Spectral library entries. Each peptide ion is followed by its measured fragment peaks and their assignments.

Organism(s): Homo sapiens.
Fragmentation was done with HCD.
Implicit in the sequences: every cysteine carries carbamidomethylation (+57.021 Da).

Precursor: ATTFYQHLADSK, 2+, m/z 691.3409
100.076|13
102.055|9
120.081|15 <immonium F>
127.087|6
129.102|25 <y1-H2O>
130.086|11 <y1-NH3>
136.076|13 <immonium Y>
145.097|23 <a2>
147.113|23 <y1>
155.081|12 <b2-H2O>
157.133|100 <internal LA-CO>
173.092|20 <b2>
185.128|50 <internal LA>
194.742|10
204.134|25
216.134|10 <y2-H2O>
221.128|22 <internal TF-CO>
234.145|77 <y2>
238.119|17
241.082|6
243.134|7
249.123|10 <internal TF>
251.150|5 <internal HL>
256.129|47 <b3-H2O>
259.092|10
274.140|7 <b3>
283.143|6
314.171|9
315.166|7
333.176|23
338.183|9
349.171|14 <y3>
375.203|7
393.214|6
403.199|10 <b4-H2O>
420.208|26 <y4>
437.215|11 <internal HLAD>
446.260|30
533.293|18 <y5>
548.250|6
554.777|7 <y9++>
575.302|19
596.293|7 <y10-H2O++>
605.220|6
605.298|12 <y10++>
670.351|39 <y6>
728.337|7
738.366|19
780.401|8 <y7-H2O>
781.383|14 <y7-NH3>
790.386|6
798.411|21 <y7>
849.392|7 <b7>
852.411|13
939.442|32
944.456|5 <b8-H2O>
961.474|54 <y8>
1050.473|8
1068.484|31
1108.542|26 <y9>
1148.539|14 <b10>
1179.523|11
1197.526|34
1209.590|22 <y10>
Confidence: 99%

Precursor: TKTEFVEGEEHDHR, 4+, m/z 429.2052
102.055|31 <immonium E>
103.054|4
110.071|33 <immonium H>
112.087|5 <immonium R-NH3>
113.071|3
120.081|97 <immonium F>
127.131|4
129.131|3
130.050|5
130.135|3
130.141|4
131.138|4
141.066|7
157.108|3 <y1-H2O>
158.092|4 <y1-NH3>
159.076|6 <internal EG-CO>
169.060|8 <internal EG-H2O>
175.119|47 <y1>
187.071|10 <internal EG>
188.128|3
201.123|7
219.149|3
221.103|5
230.170|10
241.081|4
249.098|5
253.092|13 <internal HD>
277.140|3
282.635|13 <y4++>
287.191|4
294.167|8 <y2-H2O>
298.103|5
303.222|6
312.177|100 <y2>
331.217|18
338.150|10 <y5-H2O++>
347.156|4 <y5++>
364.124|4 <internal EHD-H2O>
382.134|3 <internal EHD>
402.672|4 <y6-H2O++>
416.233|3
427.204|11 <y3>
431.183|3 <y7-H2O++>
432.265|19
440.188|12 <y7++>
442.249|4
459.255|3
460.259|99
486.698|5
495.704|15 <y8-H2O++>
504.709|6 <y8++>
536.206|4
561.322|4
564.204|4
564.262|11 <y4>
568.198|6
579.333|23
589.316|4
607.327|59
679.230|11
693.305|7 <y5>
697.240|4
706.396|4
879.369|4 <y7>
Confidence: 90%

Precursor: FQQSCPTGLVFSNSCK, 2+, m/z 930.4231
101.072|19 <immonium Q>
102.056|4
103.055|3
105.066|3
110.072|8
120.081|100 <immonium F>
129.102|18 <y1-H2O>
130.065|3
130.087|7 <y1-NH3>
133.043|18 <immonium C(cam)>
136.076|7
138.055|8
147.113|8 <y1>
165.103|38
171.077|4
171.113|4 <internal GL>
175.119|9
198.088|9 <internal QS-H2O>
199.073|7
199.108|7 <internal PT>
215.114|3
216.099|9 <internal QS>
229.154|13
233.125|6
238.118|3 <internal PTG-H2O>
239.115|4
240.098|7
248.070|7 <internal SC>
256.127|6 <internal PTG>
257.124|3 <internal QQ>
259.109|17 <b2-NH3>
267.112|4
276.135|61 <b2>
293.161|3
307.143|16 <y2>
327.129|3
341.093|9
341.218|9
358.116|7 <internal QSC-H2O>
359.102|3
369.213|9 <internal PTGL>
376.128|4 <internal QSC>
387.167|8 <b3-NH3>
394.175|14 <y3>
404.194|15 <b3>
468.279|4 <internal PTGLV>
491.206|3
508.226|3
578.222|3 <y5-NH3>
595.251|31 <y5>
616.248|3
633.247|3 <b5-H2O>
724.294|4
742.321|40 <y6>
841.389|18 <y7>
842.381|9
954.471|4 <y8>
1011.487|12 <y9>
1112.536|3 <y10>
1191.584|3 <y11-H2O>
1209.598|36 <y11>
1211.584|7
1369.612|3 <y12>
1370.605|3 <y12 isotope>
Confidence: 99%